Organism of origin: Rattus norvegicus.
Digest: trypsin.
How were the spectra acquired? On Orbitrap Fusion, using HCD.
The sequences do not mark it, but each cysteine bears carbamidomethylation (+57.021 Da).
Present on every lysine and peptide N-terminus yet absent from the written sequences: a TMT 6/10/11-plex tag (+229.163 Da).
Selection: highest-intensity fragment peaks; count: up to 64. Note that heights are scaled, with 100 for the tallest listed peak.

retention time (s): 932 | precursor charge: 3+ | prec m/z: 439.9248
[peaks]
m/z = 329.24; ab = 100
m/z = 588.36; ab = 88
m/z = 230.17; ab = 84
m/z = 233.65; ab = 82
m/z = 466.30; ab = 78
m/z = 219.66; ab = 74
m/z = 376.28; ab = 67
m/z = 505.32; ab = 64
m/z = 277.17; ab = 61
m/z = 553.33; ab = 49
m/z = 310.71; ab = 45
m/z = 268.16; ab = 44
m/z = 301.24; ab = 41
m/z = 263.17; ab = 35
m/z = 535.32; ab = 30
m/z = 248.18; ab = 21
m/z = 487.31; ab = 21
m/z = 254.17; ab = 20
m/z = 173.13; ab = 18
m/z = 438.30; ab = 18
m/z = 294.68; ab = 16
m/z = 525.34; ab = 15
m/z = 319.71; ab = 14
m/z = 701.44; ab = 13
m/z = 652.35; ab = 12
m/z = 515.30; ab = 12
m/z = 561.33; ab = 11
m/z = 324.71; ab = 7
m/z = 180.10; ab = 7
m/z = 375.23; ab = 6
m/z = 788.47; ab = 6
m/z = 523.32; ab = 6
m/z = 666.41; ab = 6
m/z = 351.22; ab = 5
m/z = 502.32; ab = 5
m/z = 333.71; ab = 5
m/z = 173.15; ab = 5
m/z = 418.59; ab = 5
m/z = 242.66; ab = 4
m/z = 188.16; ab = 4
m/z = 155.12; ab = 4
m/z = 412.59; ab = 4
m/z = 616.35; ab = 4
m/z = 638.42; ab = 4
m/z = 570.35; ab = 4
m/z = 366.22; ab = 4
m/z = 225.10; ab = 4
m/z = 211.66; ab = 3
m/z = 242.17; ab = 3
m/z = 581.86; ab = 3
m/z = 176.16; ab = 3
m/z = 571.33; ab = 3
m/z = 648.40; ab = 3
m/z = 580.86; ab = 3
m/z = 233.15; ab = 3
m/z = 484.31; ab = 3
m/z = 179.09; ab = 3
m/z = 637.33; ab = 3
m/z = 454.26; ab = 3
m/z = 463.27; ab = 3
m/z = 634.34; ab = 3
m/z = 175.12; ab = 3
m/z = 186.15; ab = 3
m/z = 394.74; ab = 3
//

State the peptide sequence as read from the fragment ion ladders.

The precursor at m/z 439.9248, charge 3+, has a neutral mass of 1316.753 Da.

y ladder (C-terminus first), start = water + proton (19.018):
y1 376.28: +357.26 = K(+229.16)
y2 505.32: +129.04 = E
y3 652.35: +147.03 = M(+15.99)
How far from the last y ion to MH+? 665.41 = unidentified residues

b ions: N-terminus first, starting mass one proton (1.007):
b1 329.24: +328.23 = V with the terminal +229.16
b2 466.30: +137.06 = H
b3 553.33: +87.03 = S
b4 666.41: +113.08 = L/I
Last b ion to MH+ minus water: 633.34 = unidentified residues

The spectrum matches VHSLM(ox)EK, whose calculated mass is 1316.753 Da. The ladders do not distinguish L from I.

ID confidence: 0.99
Peak labels: {"b1": 329.24, "y3-CH4SO": 588.36, "cleaved tag": 230.17, "b2++": 233.65, "b2": 466.30, "y1": 376.28, "y2": 505.32, "b3++": 277.17, "b3": 553.33, "b3-H2O++": 268.16, "a1": 301.24, "b3-H2O": 535.32, "y2-H2O": 487.31, "a2": 438.30, "a3": 525.34, "y4-CH4SO": 701.44, "y3": 652.35, "b4-H2O++": 324.71, "y5-CH4SO": 788.47, "b4": 666.41, "b4++": 333.71, "precursor-CH4SO+++": 418.59, "a4": 638.42, "internal HS": 225.10, "b4-H2O": 648.40, "y3-H2O": 634.34}